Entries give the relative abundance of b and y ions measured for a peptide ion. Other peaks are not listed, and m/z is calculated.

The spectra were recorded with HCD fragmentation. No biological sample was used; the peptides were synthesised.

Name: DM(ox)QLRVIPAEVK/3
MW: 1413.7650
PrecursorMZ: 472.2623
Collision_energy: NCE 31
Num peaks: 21
147.113 98 y1
246.181 26 y2
263.070 20 b2
272.160 19 y5++
328.703 5 y6++
330.660 47 b5++
375.224 5 y3
380.195 11 b6++
391.128 4 b3
446.261 8 y4
456.287 31 y8++
512.829 24 y9++
543.314 100 y5
576.859 100 y10++
650.376 21 y11++
656.398 20 y6
660.313 30 b5
755.466 38 y7
759.382 40 b6
872.466 8 b7
911.567 24 y8

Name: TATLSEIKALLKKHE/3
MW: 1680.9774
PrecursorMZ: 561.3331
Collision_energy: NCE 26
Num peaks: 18
148.060 9 y1
173.092 29 b2
274.140 7 b3
285.119 7 y2
413.214 2 y3
419.761 1 y7++
483.808 2 y8++
540.350 4 y9++
541.309 3 y4
604.872 4 y10++
648.388 34 y11++
654.393 2 y5
699.440 3 b13++
704.930 25 y12++
755.454 100 y13++
767.969 2 b14++
790.972 10 y14++
838.515 2 y7

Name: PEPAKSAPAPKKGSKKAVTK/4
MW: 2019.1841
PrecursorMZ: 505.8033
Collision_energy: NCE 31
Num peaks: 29
147.113 2 y1
227.103 29 b2
248.160 3 y2
341.182 5 b7++
391.256 2 y11+++
395.193 2 b4
409.758 2 y8++
418.266 2 y4
447.286 17 y13+++
470.965 2 y14+++
473.806 2 y9++
492.284 1 b15+++
499.975 3 y15+++
523.287 1 b5
542.674 3 y16+++
546.361 2 y5
566.353 3 y17+++
586.380 15 y11++
598.703 100 y18+++
621.898 2 y12++
625.367 2 b19+++
641.718 4 y19+++
670.425 26 y13++
681.357 3 b7
705.943 3 y14++
749.459 11 y15++
813.507 5 y16++
818.509 3 y8
849.025 3 y17++

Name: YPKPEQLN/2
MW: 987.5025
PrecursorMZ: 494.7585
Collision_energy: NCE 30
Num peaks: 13
133.061 100 y1
246.145 26 y2
261.123 14 b2
372.190 24 b6++
389.218 10 b3
413.227 40 y7++
428.732 12 b7++
600.299 21 y5
615.314 9 b5
728.394 28 y6
743.372 76 b6
825.446 35 y7
856.456 57 b7

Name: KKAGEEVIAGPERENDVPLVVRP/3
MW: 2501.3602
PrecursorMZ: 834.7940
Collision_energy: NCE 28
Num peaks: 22
116.071 5 y1
129.102 50 b2++
257.197 18 b2
328.234 10 b3
514.298 6 b5
643.341 6 b6
680.445 10 y6
742.409 7 b7
760.415 8 y13++
779.514 36 y7
788.926 14 y14++
824.444 24 y15++
855.493 8 b8
862.434 27 b16++
880.986 21 y16++
911.968 5 b17++
930.521 19 y17++
995.042 12 y18++
1059.563 6 y19++
1088.074 25 y20++
1123.592 100 y21++
1187.640 12 y22++

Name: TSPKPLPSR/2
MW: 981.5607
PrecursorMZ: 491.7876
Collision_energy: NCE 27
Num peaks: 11
175.119 3 y1
189.087 8 b2
285.174 2 y5++
349.221 3 y6++
359.204 3 y3
397.748 86 y7++
441.264 13 y8++
472.288 2 y4
569.341 100 y5
697.436 5 y6
794.488 17 y7

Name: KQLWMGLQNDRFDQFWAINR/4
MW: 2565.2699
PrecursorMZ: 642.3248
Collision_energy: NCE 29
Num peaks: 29
175.119 11 y1
257.161 2 b2
278.666 1 b4++
289.162 11 y2
330.185 7 y5++
370.245 6 b3
402.246 36 y3
403.719 1 y6++
429.239 2 b7++
473.283 100 y4
544.937 2 b13+++
556.324 7 b4
659.362 68 y5
676.847 4 y10++
685.854 4 b11++
687.365 5 b5
698.672 4 b16+++
734.360 7 y11++
744.386 21 b6
791.381 21 y12++
806.431 13 y6
816.901 21 b13++
855.411 18 y13++
857.470 8 b7
880.930 55 b14++
940.464 14 y15++
954.465 35 b15++
1047.504 2 b16++
1083.023 2 b17++

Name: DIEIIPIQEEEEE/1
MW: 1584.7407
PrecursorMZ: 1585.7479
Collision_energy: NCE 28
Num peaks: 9
229.118 6 b2
358.161 41 b3
471.245 47 b4
584.329 12 b5
681.382 8 b6
792.289 14 y6
1002.426 100 y8
1051.567 7 b9
1115.510 14 y9

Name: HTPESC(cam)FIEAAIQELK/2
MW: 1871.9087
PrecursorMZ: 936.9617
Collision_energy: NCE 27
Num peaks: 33
147.113 5 y1
239.114 100 b2
260.197 8 y2
389.239 4 y3
465.209 2 b4
486.716 1 b8++
517.298 7 y4
552.241 2 b5
586.756 4 b10++
622.274 5 b11++
630.382 4 y5
701.419 4 y6
712.272 1 b6
772.456 6 y7
807.367 4 b14++
817.908 20 y14++
868.432 11 y15++
901.499 9 y8
972.424 4 b8
1014.583 4 y9
1101.467 2 b9
1161.651 3 y10
1172.504 3 b10
1243.541 6 b11
1321.682 2 y11
1356.625 5 b12
1408.714 6 y12
1484.684 2 b13
1537.757 1 y13
1613.726 3 b14
1634.809 59 y14
1726.811 2 b15
1735.857 3 y15

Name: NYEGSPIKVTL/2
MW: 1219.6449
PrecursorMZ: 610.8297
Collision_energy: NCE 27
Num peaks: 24
132.102 20 y1
233.150 57 y2
278.114 90 b2
332.218 4 y3
335.729 3 y6++
407.156 53 b3
445.224 7 b8++
460.313 24 y4
464.178 6 b4
494.759 6 b9++
545.282 16 b10++
551.210 15 b5
553.808 5 y10++
573.397 2 y5
648.262 1 b6
670.450 71 y6
757.482 14 y7
761.346 12 b7
814.503 73 y8
889.441 14 b8
943.546 100 y9
988.510 54 b9
1089.557 20 b10
1106.609 1 y10

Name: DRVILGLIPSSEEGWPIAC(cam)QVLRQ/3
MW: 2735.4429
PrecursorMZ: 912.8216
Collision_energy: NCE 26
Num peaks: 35
147.076 10 y1
303.178 19 y2
384.242 2 b7++
402.213 1 y6++
416.262 9 y3
440.784 2 b8++
484.288 3 b4
515.330 5 y4
542.800 72 y9++
597.372 6 b5
635.840 10 y10++
643.389 5 y5
654.393 2 b6
664.351 2 y11++
733.896 4 b14++
767.477 21 b7
803.419 16 y6
826.936 17 b15++
874.456 26 y7
875.462 13 b16++
880.561 91 b8
928.952 26 y16++
967.523 1 b18++
985.494 3 y17++
987.540 8 y8
1064.646 2 b10
1084.593 100 y9
1151.678 2 b11
1161.102 3 b21++
1270.672 3 y10
1280.721 2 b12
1295.694 6 b23++
1327.694 4 y11
1409.763 2 b13
1466.785 6 b14